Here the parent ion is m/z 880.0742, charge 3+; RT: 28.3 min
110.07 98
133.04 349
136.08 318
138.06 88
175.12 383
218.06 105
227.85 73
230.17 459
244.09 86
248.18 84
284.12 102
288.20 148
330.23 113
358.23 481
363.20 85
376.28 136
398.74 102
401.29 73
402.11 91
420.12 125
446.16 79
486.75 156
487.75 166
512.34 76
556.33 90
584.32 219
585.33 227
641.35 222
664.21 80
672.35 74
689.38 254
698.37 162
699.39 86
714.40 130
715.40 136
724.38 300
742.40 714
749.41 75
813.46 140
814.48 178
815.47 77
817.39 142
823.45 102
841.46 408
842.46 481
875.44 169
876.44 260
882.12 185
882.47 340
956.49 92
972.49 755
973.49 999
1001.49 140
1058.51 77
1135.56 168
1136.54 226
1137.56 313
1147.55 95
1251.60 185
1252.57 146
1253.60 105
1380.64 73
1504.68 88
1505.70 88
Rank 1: [TMT6plex]-GAPEGTVC[Carbamidomethyl]GSDGADYPGEC[Carbamidomethyl]QLLR (almost certain, 99%)
Modifications: a TMT 6/10/11-plex tag on the N-terminus, carbamidomethylation on C8 and carbamidomethylation on C19
Formula: C106[13C]4H173N30[15N]O40S2
Monoisotopic mass: 2637.2002 Da
Precursor mass error: +0.2 ppm
Bonds covered: 14 of 22
Source protein: Agrin (AGRN, O00468)
Location: 278-300
Species: Homo sapiens
Neutral mass: 2637.201 Da
Order not fixed by the main ion series: G1-A2, P3-E4, S10-D14, G17-E18, C19-Q20
Assigned peaks:
110.07 98 ?
133.04 349 imm. C(cam)
136.08 318 imm. Y
138.06 88 ?
175.12 383 y1
218.06 105 int. C[Carbamidomethyl]G
227.85 73 ?
230.17 459 cleaved tag
244.09 86 int. DGA
248.18 84 ?
284.12 102 int. PEG
288.20 148 y2
330.23 113 a2
358.23 481 b2
363.20 85 ?
376.28 136 ?
398.74 102 ?
401.29 73 y3
402.11 91 ?
420.12 125 int. C[Carbamidomethyl]GSD
446.16 79 ?
486.75 156 y8^2
487.75 166 ?
512.34 76 ?
556.33 90 a4
584.32 219 b4
585.33 227 ?
641.35 222 b5
664.21 80 ?
672.35 74 y5-NH3
689.38 254 y5
698.37 162 ?
699.39 86 ?
714.40 130 a6
715.40 136 ?
724.38 300 b6-H2O
742.40 714 b6
749.41 75 ?
813.46 140 a7
814.48 178 ?
815.47 77 ?
817.39 142 ?
823.45 102 b7-H2O
841.46 408 b7
842.46 481 ?
875.44 169 y7
876.44 260 ?
882.12 185 ?
882.47 340 ?
956.49 92 ?
972.49 755 y8
973.49 999 a8
1001.49 140 b8
1058.51 77 b9
1135.56 168 y9
1136.54 226 ?
1137.56 313 ?
1147.55 95 ?
1251.60 185 ?
1252.57 146 ?
1253.60 105 ?
1380.64 73 ?
1504.68 88 ?
1505.70 88 ?

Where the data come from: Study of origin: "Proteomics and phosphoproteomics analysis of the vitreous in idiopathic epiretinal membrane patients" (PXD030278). The sample analysed here came from Homo sapiens. Vitreous lysed with protease and phosphatase inhibitors, acetone-precipitated, trypsin-digested, TMT-labelled, high-pH RP fractionated into 9 fractions, IMAC phosphopeptide enrichment; nanoLC-MS/MS on Orbitrap Exploris 480 with FAIMS, DDA HCD. Sample conditions: material: vitreous humor. Digested with trypsin. Instrument: Orbitrap Exploris 480, HCD.